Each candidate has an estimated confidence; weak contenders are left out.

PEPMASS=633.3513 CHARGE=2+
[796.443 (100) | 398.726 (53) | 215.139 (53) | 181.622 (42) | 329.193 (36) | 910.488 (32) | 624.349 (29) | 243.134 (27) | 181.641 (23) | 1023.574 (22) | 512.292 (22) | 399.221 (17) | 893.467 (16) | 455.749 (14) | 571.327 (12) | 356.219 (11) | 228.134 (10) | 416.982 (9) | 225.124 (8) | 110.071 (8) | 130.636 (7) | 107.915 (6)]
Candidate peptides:
- EILNPQNKPGR: secure, 99%
Modifications: none
Backbone bonds with an ion: 5 of 10
Cleavage: one end was not made by the enzyme
Ions assigned:
ion	m/z
y_7	796.443
y_7++	398.726
a_2	215.139
y_3	329.193
y_8	910.488
parent-H2O++	624.349
b_2	243.134
y_9	1023.574
y_9++	512.292
y_8-NH3	893.467
y_8++	455.749
y_5	571.327
b_3	356.219
int(LN)	228.134
b_2-H2O	225.124

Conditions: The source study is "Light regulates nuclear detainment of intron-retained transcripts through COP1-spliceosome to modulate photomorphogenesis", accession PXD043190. The sample was prepared from Arabidopsis thaliana. Recorded for this sample: genotype: DCS3 overexpression (HA tag); treatment: immunoprecipitation bait DCS3 (HA tag). Enzymatic digestion was performed using trypsin. Fragment spectra were generated by HCD and measured on Orbitrap Fusion.